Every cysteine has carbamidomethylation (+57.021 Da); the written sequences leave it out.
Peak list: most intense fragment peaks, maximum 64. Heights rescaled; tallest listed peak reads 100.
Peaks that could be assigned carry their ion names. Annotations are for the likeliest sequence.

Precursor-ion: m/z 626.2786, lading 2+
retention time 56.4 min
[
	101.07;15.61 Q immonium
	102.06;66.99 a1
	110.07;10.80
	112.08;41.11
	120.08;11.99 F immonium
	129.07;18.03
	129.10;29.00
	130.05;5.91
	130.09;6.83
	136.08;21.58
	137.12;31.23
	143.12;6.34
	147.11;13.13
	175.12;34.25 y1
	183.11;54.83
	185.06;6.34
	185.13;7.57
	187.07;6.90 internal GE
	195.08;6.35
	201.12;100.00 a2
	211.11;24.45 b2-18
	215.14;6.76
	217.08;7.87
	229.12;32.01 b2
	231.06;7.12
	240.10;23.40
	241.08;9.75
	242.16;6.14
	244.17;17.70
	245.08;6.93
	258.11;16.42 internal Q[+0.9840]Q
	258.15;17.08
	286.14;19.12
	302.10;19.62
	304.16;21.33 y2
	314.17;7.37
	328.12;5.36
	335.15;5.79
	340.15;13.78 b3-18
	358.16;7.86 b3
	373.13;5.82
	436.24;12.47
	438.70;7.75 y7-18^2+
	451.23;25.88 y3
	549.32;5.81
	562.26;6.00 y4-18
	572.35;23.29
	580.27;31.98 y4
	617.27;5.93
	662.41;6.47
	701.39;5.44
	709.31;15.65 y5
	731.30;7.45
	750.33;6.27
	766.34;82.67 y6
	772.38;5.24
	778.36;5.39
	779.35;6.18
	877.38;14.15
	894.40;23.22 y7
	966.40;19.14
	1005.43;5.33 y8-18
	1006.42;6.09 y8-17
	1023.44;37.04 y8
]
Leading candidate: EVQ[+0.9840]QGEEFER (0.99)
Theoretical neutral mass: 1250.5415 Da; Precursor error: +0.9 ppm; Share of listed intensity explained: 52%; Protein: Adenylate kinase isoenzyme 1 (AK1, P00568); Protein's organism: Homo sapiens; Residues the ladder does not order: E1-V2

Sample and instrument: The origin of the sample is Homo sapiens. Proteins were subjected to digestion with trypsin. Fragmentation type: HCD.